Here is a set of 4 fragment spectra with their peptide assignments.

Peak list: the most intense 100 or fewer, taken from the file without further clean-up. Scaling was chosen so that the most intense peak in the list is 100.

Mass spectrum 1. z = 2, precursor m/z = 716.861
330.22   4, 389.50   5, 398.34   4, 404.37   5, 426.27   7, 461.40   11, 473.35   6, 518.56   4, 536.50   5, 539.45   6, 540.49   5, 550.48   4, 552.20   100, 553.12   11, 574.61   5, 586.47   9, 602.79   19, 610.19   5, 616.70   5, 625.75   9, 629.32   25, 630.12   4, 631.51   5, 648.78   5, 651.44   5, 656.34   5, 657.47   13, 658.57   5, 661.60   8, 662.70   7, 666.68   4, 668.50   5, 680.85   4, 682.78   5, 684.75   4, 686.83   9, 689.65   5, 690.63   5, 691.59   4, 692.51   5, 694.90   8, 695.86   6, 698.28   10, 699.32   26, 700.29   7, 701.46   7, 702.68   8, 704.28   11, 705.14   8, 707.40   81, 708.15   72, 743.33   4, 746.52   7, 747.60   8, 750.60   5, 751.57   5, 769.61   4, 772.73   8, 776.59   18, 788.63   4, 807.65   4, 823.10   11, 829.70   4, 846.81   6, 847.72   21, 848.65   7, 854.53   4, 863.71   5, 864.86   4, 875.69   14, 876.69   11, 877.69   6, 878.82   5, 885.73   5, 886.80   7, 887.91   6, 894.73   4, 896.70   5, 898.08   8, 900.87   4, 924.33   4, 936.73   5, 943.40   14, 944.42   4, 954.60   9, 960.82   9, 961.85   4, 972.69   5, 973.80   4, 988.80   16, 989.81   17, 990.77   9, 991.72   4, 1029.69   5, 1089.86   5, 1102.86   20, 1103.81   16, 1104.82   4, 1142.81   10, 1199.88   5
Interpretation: DVEELADSLGLGSK
Confidence: near certain, 99%
Marked peaks:
y4	404.37
y5	461.40
y6	574.61
y7	661.60
y8	776.59
y9	847.72
y10	960.82
b4	473.35
b5	586.47
b6	657.47
b9	972.69
b10	1029.69
b11	1142.81
b9-H2O	954.60
prec-H2O++	707.40
b6 M+1	658.57
y9 M+1	848.65
y10 M+1	961.85

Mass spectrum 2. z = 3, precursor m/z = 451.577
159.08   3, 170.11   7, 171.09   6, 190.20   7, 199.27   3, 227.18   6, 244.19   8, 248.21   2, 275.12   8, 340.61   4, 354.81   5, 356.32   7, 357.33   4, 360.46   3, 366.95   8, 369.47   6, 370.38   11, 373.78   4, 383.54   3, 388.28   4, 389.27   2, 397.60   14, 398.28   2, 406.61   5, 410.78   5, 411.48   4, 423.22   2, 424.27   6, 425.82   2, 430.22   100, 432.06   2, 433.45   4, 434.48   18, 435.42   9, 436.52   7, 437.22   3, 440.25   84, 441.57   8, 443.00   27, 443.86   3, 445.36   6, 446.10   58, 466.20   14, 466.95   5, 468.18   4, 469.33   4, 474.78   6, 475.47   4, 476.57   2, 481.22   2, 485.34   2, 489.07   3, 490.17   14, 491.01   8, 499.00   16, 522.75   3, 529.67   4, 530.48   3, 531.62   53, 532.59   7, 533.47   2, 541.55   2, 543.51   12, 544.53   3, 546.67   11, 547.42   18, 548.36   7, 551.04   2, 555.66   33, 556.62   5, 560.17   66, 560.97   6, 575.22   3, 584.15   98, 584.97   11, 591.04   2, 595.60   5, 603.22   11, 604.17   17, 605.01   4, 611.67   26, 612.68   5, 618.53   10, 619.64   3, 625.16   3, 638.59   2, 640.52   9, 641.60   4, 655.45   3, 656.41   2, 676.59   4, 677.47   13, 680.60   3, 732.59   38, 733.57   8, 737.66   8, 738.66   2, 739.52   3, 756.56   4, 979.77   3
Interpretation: WGIQMGHSVLPK
Confidence: near certain, 99%
Marked peaks:
y5	543.51
y11++	584.15
b4	485.34
b11++	604.17
b8-H2O++	440.25
y9++ or b9++	499.00
y10++ or b10++	555.66
y5 M+1	544.53

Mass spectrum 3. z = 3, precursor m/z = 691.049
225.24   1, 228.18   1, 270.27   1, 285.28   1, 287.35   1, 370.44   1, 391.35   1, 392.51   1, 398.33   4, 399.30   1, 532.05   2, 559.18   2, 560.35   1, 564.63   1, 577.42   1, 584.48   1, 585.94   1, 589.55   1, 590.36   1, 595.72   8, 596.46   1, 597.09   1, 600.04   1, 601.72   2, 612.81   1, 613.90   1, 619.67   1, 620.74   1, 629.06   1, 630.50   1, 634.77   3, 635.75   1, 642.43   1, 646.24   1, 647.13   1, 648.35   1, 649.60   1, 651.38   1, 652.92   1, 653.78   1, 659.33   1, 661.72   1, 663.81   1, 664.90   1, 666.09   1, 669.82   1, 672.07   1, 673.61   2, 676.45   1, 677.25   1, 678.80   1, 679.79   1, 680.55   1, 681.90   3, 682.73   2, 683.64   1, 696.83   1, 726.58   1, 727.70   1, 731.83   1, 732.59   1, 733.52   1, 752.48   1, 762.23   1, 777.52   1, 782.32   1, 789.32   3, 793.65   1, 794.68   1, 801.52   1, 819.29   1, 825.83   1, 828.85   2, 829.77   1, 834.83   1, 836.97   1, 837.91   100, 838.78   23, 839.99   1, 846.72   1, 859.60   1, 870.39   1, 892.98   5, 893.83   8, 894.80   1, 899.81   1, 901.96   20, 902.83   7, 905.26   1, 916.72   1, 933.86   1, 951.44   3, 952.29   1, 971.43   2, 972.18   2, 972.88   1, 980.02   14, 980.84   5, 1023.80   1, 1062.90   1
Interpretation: IGVQPNATVESFQNAVLRK
Confidence: near certain, 99%
Marked peaks:
y14++	789.32
y15++	837.91
y16++	901.96
y16+++	601.72
y17++	951.44
y17+++	634.77
y18++	980.02

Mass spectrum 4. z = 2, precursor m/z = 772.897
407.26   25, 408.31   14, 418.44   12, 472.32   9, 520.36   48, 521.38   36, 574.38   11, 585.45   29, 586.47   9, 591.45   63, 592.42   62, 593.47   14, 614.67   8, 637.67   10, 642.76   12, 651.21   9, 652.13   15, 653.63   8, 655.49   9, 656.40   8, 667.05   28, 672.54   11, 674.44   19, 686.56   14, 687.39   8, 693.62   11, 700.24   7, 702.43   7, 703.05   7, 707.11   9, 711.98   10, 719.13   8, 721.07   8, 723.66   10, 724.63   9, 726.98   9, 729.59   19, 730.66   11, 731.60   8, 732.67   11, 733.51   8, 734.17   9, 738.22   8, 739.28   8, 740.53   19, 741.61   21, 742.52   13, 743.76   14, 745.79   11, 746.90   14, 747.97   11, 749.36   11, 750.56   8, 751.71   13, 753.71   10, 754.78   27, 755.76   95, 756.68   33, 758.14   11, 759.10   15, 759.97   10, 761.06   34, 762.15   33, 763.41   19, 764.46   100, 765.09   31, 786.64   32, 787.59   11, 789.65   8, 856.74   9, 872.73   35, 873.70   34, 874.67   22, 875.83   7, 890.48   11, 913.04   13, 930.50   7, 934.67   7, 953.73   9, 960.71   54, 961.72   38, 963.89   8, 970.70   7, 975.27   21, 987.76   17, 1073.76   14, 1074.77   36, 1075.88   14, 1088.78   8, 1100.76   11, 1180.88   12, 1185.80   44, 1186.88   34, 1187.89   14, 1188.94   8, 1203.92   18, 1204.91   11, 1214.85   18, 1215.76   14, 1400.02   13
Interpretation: DELNLSSGPTIEAAK
Confidence: near certain, 98%
Marked peaks:
y4	418.44
y7	729.59
y8	786.64
y10	960.71
y11	1073.76
y13++	651.21
b4	472.32
b5	585.45
b6	672.54
y6-H2O	614.67
b6-NH3	655.49
b5 M+1	586.47
y7 M+1	730.66
y8 M+1	787.59
y10 M+1	961.72

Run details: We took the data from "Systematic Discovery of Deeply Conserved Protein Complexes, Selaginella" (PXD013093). The sample was prepared from Selaginella moellendorffii. The peptides come from proteins digested with trypsin. These spectra were measured on Orbitrap Fusion Lumos. Fragments were measured at unit resolution, so match them within 0.5 m/z.